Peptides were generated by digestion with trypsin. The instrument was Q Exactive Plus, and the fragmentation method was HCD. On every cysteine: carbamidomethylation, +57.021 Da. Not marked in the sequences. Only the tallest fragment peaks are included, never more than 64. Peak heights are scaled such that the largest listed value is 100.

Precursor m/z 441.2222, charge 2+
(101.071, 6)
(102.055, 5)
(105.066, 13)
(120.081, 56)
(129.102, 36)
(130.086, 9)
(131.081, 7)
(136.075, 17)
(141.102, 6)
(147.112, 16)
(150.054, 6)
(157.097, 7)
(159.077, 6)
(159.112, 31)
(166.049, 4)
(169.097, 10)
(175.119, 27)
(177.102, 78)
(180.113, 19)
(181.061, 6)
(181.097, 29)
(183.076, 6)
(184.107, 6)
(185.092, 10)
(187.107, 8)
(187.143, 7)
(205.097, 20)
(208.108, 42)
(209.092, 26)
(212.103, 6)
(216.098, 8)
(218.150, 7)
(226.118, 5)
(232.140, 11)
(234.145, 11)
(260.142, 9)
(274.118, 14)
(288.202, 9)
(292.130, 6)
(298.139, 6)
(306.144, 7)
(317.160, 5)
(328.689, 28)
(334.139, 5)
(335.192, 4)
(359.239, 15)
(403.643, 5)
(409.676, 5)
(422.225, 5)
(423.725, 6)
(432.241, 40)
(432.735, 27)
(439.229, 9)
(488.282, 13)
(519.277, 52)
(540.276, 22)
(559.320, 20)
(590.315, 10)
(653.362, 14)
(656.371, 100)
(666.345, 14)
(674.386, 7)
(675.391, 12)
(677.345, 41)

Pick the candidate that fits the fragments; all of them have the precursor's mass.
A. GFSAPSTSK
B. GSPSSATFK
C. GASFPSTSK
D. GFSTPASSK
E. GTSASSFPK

Candidate A. The counts of b and y ions that match are 10 for A, 1 for B, 8 for C, 6 for D and 2 for E.

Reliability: secure
Fragment annotation: 120.081 = F immonium | 129.102 = y1-H2O | 130.086 = y1-NH3 | 147.112 = y1 | 177.102 = a2 | 205.097 = b2 | 234.145 = y2 | 260.142 = y5^2 | 274.118 = b3-H2O | 292.130 = b3 | 306.144 = internal-FSA | 335.192 = y3 | 422.225 = y4 | 519.277 = y5 | 590.315 = y6 | 677.345 = y7
Probably co-isolated: QPPAEALR/2 at m/z 441.25, with 175.119 = y1 | 226.118 = b2 | 288.202 = y2 | 359.239 = y3 | 488.282 = y4 | 559.320 = y5 | 656.371 = y6